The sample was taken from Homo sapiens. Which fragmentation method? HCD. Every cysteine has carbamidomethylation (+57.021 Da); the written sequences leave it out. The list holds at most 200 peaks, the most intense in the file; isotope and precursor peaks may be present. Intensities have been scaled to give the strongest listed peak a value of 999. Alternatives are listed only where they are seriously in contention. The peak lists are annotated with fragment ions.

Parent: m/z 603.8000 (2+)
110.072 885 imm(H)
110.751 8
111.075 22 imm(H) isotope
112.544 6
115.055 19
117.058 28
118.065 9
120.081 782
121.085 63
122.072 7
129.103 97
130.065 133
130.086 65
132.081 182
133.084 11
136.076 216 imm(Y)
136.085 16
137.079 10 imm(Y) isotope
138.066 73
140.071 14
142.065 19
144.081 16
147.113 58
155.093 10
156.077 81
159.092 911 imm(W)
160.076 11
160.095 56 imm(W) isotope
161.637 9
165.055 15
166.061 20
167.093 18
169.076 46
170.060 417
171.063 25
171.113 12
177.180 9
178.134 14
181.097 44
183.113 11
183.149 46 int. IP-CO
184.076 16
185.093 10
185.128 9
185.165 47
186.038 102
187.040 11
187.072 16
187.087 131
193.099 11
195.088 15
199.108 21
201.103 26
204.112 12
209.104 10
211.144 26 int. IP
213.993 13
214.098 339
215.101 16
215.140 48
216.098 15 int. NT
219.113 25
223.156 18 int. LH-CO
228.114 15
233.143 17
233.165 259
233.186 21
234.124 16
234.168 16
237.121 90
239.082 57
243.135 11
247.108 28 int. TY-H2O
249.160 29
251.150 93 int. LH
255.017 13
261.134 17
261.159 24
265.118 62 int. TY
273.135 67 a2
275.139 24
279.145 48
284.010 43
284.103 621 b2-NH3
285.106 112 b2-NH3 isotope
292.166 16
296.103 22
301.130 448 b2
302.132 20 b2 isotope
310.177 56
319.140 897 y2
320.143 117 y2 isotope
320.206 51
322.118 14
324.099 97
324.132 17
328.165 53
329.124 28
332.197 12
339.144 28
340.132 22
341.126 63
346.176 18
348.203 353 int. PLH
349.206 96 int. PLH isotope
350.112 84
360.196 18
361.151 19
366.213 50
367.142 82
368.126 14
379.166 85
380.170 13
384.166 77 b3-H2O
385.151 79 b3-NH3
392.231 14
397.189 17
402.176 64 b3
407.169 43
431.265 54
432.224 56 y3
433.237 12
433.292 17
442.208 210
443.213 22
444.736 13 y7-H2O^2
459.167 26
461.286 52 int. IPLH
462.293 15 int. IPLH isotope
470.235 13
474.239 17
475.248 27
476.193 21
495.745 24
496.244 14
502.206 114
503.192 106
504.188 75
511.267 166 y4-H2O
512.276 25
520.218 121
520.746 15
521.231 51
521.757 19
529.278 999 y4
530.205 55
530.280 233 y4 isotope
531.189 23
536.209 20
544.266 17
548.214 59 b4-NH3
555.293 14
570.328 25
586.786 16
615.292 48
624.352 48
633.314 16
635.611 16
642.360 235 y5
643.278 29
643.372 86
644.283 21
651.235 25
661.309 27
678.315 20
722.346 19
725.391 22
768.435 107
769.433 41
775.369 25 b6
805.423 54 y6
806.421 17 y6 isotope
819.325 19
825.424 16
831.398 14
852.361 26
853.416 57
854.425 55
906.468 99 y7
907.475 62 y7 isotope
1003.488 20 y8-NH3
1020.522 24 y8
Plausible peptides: {"WNTYIPLHY": 0.99}
Mods: none
Formula: C60H79N13O14
Theoretical neutral mass: 1205.5869 Da
Error: -1.2 ppm
Intensity explained: 53%
Backbone bonds with an ion: 7 of 8
Precursor neutral mass: 1205.585 Da
Residues the ladder does not order: H8-Y9